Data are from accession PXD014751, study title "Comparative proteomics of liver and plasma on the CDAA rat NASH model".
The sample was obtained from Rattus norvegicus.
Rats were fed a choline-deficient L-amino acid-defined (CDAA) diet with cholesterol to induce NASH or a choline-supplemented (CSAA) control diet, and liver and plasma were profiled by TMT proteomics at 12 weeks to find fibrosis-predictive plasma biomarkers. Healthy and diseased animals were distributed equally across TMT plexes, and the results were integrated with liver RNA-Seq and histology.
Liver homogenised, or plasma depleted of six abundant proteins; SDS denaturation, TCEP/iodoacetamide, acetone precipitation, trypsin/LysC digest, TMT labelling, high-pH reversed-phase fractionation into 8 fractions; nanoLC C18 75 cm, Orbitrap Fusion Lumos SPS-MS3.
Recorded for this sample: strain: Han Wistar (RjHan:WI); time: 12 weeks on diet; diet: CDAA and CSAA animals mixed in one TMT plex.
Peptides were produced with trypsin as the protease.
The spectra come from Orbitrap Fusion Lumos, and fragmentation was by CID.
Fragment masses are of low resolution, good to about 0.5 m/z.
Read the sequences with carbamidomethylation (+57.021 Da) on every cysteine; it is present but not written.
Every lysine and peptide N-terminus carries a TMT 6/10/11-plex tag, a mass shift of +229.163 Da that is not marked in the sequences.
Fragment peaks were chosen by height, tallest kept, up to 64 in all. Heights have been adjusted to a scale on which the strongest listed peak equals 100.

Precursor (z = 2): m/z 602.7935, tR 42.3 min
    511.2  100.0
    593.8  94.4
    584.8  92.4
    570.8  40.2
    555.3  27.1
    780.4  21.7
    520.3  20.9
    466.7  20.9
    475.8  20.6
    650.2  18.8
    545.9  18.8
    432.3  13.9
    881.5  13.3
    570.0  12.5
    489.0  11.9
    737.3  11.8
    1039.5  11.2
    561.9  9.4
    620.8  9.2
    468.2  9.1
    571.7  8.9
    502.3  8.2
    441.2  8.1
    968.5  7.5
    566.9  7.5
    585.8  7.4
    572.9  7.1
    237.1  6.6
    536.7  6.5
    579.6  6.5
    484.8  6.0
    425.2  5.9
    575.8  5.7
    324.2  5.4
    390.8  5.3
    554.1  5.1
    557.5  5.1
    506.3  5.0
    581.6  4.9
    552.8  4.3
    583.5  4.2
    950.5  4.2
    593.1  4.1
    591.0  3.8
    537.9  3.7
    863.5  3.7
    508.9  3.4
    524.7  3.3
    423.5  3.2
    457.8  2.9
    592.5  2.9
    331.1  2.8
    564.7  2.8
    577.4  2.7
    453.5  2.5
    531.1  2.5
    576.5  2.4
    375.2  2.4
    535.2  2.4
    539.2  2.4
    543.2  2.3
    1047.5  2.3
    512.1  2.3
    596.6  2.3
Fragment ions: 237.1 = y2+, 324.2 = y3+, 425.2 = y4+, 650.2 = y6+, 737.3 = y7+, 331.1 = b1+, 468.2 = b2+, 555.3 = b3+, 780.4 = b5+, 881.5 = b6+, 441.2 = b6++, 968.5 = b7+, 1039.5 = b8+, 520.3 = b8++, 535.2 = y5-H2O+, 863.5 = b6-H2O+, 950.5 = b7-H2O+, 511.2 = b8-H2O++, 593.8 = precursor-H2O++
Ranked matches:
- THSPQTSAM(+15.99)	0.99
Modified residues: oxidation on M9 | Theoretical neutral mass: 1203.5757 Da | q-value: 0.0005 | Source protein: Alanine--tRNA ligase, cytoplasmic (Aars1, P50475) | Neutral mass: 1203.572 Da | Termini: one end was not made by the enzyme